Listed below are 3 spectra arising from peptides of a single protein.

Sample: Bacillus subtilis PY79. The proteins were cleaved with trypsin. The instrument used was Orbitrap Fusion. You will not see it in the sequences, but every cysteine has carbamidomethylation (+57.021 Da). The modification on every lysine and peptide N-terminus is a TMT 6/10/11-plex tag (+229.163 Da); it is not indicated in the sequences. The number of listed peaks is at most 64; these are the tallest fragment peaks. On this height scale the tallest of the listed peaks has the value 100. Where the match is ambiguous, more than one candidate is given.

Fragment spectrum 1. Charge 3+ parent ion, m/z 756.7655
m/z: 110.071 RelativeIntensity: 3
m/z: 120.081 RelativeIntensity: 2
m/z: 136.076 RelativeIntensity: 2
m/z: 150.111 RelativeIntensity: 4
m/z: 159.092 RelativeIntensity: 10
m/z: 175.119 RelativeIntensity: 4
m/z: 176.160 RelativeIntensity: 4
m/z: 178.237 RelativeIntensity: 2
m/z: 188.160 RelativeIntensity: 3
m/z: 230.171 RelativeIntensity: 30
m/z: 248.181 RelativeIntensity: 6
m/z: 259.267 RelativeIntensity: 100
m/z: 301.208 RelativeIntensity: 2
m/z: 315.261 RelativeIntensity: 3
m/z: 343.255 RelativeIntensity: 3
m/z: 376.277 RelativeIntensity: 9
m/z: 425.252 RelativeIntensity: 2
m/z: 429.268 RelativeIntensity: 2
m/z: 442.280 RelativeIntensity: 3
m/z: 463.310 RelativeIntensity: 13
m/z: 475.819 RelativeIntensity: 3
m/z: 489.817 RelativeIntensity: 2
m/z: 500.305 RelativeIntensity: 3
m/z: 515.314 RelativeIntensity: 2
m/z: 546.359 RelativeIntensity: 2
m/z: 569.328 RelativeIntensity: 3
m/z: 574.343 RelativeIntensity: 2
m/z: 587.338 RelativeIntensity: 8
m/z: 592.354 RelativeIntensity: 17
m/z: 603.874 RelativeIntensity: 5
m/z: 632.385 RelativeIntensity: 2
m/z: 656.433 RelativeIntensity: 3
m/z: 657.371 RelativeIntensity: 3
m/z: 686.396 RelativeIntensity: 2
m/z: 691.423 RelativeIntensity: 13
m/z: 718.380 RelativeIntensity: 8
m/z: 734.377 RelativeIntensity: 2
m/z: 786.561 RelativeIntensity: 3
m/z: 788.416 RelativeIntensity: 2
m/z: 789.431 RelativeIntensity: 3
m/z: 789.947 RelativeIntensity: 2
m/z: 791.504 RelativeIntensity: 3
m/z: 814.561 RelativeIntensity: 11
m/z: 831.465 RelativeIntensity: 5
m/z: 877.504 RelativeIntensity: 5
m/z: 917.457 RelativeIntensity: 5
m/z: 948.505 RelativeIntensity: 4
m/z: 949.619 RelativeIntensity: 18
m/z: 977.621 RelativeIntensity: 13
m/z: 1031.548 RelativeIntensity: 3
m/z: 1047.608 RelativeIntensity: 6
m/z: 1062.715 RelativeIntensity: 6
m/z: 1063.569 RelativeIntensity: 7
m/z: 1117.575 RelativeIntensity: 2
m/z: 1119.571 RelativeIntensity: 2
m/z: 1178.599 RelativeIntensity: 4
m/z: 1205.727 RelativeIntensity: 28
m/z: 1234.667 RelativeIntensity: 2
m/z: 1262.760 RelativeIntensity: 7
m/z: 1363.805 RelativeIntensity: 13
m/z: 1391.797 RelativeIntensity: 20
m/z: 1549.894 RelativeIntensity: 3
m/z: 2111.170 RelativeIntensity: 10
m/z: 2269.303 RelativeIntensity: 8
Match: LKNYIN(+0.98)GEWVESK - very high
Interpreted peaks: 376.277 is y1, 463.310 is y2, 592.354 is y3, 691.423 is y4, 877.504 is y5, 1063.569 is y7, 1178.599 is y8, 343.255 is b1, 814.561 is b3, 977.621 is b4, 1205.727 is b6, 1262.760 is b7, 1391.797 is b8, 574.343 is y3-H2O, 315.261 is a1, 786.561 is a3, 1363.805 is a8, 136.076 is imm(Y), 159.092 is imm(W), 230.171 is intact tag

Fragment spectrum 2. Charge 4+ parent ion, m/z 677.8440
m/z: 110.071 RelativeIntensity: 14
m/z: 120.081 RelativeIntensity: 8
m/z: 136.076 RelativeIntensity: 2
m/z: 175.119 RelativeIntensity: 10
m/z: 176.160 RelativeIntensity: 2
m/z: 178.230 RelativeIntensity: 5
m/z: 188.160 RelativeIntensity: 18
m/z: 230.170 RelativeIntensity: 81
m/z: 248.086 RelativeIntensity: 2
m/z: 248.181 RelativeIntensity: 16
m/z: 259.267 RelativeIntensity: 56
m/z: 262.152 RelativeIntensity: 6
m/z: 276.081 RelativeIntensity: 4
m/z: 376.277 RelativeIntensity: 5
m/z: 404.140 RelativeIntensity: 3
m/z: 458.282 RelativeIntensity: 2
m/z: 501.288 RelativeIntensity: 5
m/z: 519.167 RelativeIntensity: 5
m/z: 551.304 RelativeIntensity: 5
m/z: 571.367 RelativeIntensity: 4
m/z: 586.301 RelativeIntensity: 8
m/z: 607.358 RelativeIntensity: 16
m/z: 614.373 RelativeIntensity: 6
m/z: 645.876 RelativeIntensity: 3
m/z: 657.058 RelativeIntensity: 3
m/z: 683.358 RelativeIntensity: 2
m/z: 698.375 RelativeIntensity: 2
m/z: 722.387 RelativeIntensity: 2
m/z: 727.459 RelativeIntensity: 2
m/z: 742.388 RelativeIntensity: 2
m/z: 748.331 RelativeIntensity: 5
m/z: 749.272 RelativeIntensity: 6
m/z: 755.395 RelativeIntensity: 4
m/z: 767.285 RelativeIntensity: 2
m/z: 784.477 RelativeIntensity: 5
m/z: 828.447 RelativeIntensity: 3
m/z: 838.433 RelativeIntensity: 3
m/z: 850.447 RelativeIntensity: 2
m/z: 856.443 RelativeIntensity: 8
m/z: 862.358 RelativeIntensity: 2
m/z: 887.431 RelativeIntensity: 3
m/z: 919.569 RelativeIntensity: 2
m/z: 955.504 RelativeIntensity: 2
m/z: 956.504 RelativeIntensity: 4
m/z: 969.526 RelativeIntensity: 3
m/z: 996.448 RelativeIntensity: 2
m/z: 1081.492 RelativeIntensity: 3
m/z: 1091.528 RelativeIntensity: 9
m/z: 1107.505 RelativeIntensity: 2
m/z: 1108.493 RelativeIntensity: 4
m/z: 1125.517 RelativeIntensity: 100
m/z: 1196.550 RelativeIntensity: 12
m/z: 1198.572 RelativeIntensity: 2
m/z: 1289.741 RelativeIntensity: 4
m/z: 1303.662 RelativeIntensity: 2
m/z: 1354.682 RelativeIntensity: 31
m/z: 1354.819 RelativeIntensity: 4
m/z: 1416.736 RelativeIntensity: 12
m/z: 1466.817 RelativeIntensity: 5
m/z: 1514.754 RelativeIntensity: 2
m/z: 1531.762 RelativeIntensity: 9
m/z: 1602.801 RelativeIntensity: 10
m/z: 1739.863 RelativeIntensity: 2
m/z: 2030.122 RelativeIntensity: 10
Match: SSFFGTLHAN(+0.98)GKDSVDFYTR - high
Interpreted peaks: 175.119 is y1, 586.301 is y4, 887.431 is y7, 1416.736 is y10, 1531.762 is y11, 1602.801 is y12, 1739.863 is y13, 551.304 is b3, 698.375 is b4, 755.395 is b5, 856.443 is b6, 969.526 is b7, 838.433 is b6-H2O, 828.447 is a6, 110.071 is imm(H), 120.081 is imm(F), 136.076 is imm(Y), 230.170 is intact tag

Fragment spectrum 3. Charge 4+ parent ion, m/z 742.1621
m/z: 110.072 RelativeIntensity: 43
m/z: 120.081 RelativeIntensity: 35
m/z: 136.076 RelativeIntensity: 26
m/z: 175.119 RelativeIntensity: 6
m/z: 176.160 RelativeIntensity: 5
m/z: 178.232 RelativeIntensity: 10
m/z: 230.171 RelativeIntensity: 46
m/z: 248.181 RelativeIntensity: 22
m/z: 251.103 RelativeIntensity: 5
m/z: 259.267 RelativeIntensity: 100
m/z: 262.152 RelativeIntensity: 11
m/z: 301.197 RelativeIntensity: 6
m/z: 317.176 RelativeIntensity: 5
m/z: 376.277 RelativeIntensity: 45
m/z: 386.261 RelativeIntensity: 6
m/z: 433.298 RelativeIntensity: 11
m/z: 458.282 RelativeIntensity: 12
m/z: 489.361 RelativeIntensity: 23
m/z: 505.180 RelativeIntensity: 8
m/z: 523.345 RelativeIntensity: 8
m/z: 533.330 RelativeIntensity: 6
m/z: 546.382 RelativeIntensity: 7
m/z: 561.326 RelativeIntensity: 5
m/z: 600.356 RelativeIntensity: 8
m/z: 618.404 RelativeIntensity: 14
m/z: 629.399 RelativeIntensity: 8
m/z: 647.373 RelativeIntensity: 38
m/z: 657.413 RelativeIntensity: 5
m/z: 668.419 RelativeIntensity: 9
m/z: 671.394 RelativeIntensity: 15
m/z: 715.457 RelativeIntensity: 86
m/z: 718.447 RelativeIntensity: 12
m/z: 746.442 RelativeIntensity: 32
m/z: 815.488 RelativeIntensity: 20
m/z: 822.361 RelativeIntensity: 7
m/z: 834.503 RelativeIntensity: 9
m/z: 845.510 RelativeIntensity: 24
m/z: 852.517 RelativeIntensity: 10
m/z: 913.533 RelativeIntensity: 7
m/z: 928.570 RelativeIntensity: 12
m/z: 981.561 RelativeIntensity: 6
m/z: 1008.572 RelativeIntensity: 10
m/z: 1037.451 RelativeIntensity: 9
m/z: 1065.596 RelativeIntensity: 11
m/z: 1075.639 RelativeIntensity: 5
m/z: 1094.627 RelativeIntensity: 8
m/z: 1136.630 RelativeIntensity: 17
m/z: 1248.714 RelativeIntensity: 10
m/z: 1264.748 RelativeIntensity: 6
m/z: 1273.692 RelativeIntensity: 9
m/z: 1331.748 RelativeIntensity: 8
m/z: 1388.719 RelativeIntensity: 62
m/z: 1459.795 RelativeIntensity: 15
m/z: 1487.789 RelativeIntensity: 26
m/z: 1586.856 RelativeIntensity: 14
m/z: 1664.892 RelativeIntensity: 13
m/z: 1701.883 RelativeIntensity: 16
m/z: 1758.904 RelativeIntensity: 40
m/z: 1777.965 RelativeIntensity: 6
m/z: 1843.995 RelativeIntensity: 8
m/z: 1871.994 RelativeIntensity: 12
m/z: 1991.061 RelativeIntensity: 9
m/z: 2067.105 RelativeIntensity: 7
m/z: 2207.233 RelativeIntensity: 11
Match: GVFNVVYGAHDVVN(+0.98)GILEHPEIK - high
Interpreted peaks: 376.277 is y1, 489.361 is y2, 618.404 is y3, 715.457 is y4, 852.517 is y5, 981.561 is y6, 1264.748 is y9, 386.261 is b2, 533.330 is b3, 647.373 is b4, 746.442 is b5, 845.510 is b6, 1008.572 is b7, 1065.596 is b8, 1136.630 is b9, 1273.692 is b10, 1388.719 is b11, 1487.789 is b12, 1586.856 is b13, 1701.883 is b14, 1758.904 is b15, 1871.994 is b16, 834.503 is y5-H2O, 718.447 is a5, 1459.795 is a12, 1843.995 is a16, 110.072 is imm(H), 120.081 is imm(F), 136.076 is imm(Y), 230.171 is intact tag

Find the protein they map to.
Malonate-semialdehyde dehydrogenase (iolA, P42412).

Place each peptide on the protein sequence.
LKNYINGEWVESK (7-19), GVFNVVYGAHDVVNGILEHPEIK (200-222), SSFFGTLHANGKDSVDFYTR (454-473).

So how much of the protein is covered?
Covered residues: 56/487 (11%).